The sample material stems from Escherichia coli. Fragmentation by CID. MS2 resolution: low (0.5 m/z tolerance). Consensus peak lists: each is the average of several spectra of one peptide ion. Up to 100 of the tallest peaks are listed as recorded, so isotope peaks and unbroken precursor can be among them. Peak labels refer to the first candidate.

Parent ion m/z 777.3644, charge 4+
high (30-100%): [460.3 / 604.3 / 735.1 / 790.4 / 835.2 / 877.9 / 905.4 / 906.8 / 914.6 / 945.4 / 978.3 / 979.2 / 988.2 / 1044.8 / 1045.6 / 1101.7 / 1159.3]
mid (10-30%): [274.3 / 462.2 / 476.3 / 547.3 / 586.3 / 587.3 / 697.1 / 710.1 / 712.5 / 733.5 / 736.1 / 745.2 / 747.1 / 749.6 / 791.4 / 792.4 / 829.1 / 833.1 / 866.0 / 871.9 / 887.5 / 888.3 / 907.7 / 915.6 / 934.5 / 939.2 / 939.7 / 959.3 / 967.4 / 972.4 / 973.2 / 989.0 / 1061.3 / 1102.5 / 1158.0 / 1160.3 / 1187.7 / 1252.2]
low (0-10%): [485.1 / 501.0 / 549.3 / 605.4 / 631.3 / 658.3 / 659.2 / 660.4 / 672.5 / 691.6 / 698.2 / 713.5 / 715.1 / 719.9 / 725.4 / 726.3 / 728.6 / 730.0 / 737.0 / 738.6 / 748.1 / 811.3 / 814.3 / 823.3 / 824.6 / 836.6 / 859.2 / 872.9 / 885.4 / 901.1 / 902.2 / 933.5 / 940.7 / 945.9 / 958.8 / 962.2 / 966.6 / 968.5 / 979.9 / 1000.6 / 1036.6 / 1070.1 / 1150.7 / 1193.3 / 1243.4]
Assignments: 274.3: y2 | 476.3: y4 | 604.3: y5 | 733.5: y6 | 790.4: y7 | 905.4: y8 | 1070.1: y18²⁺ | 715.1: b13²⁺ | 833.1: b15²⁺ | 914.6: b16²⁺ | 988.2: b17²⁺ | 1044.8: b18²⁺ | 1101.7: b19²⁺ | 735.1: b19³⁺ | 1159.3: b20²⁺ | 1187.7: b21²⁺ | 1252.2: b22²⁺ | 835.2: b22³⁺ | 877.9: b23³⁺ | 906.8: b24³⁺ | 945.4: b25³⁺ | 978.3: b26³⁺ | 586.3: y5-H2O | 605.4: y5 iso1 | 791.4: y7 iso1
Sequence: ATVDKPC(+57.02)PVNMTNHVYFNLDGEQSDVR - confident
Mods: carbamidomethylation on C7
Elemental formula: C132H204N38O45S2
Monoisotopic mass: 3105.4284 Da
Protein's organism: Escherichia coli
Residues the ladder does not order: A1-V9, N10-N13, H14-V15